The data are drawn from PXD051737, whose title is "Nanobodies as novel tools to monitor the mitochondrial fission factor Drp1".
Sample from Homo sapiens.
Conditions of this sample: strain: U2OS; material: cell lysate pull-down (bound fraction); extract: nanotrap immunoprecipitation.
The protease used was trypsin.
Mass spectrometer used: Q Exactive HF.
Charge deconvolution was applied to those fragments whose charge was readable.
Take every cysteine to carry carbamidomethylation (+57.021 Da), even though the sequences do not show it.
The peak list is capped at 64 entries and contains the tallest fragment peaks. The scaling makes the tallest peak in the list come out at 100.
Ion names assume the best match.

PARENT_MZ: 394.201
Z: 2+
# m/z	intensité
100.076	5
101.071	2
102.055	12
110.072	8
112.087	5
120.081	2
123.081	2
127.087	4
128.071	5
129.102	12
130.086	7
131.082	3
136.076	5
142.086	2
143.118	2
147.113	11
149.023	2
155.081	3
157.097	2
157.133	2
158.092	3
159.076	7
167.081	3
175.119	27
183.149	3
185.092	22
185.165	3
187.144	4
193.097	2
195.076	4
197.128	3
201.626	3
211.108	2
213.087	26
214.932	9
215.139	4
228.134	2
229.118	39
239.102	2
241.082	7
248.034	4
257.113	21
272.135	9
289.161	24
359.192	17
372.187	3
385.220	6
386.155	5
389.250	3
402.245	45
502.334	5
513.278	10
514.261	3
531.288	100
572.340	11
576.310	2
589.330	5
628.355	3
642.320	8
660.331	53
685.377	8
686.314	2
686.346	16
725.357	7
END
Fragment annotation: 175.119 [y1+], 402.245 [y4+], 201.626 [y4++], 531.288 [y5+], 660.331 [y6+], 128.071 [b1+], 257.113 [b2+], 386.155 [b3+], 158.092 [y1-NH3+], 385.220 [y4-NH3+], 513.278 [y5-H2O+], 514.261 [y5-NH3+], 642.320 [y6-H2O+], 239.102 [b2-H2O+], 100.076 [a1+], 229.118 [a2+], 129.102 [int. VG-CO], 157.097 [int. VG], 228.134 [int. AVG], 102.055 [immonium E], 112.087 [immonium R-NH3]
Candidate: [Delta:H(2)C(2)]-TEEAVGR, fair, 75%; else another sequence or form, speculative, 25%